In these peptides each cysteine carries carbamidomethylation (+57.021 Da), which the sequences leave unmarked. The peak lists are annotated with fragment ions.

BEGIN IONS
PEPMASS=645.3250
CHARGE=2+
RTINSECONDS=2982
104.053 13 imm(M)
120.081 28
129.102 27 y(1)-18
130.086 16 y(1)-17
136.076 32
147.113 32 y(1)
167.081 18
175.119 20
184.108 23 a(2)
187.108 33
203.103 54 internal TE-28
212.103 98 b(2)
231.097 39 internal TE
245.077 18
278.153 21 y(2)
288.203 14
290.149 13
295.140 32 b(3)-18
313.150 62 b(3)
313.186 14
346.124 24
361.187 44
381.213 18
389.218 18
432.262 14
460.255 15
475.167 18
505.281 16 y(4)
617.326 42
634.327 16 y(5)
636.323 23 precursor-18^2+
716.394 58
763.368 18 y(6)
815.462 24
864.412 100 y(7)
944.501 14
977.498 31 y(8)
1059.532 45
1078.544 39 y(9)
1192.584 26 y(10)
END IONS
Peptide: PNTITEENLMK (99%)
Modified residues: none
Monoisotopic mass: 1288.6333 Da
Precursor mass error: +1.7 ppm
Bond coverage: 9 of 10
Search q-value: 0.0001
Protein: Ribosomal L38e (GL50803_0034093, A8B481)
Species: Giardia intestinalis

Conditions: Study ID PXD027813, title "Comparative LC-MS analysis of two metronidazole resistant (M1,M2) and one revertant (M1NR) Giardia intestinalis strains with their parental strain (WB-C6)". Derived from Giardia lamblia ATCC 50803. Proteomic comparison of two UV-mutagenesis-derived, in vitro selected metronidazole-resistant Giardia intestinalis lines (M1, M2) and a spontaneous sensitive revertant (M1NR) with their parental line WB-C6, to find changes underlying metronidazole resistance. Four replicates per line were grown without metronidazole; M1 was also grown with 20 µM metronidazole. Sample details: material: trophozoite cells; medium: TYI-S-33; strain: WB-C6; genotype: parental, metronidazole sensitive. Cleaved with trypsin. Which instrument and fragmentation? Q Exactive Plus and HCD.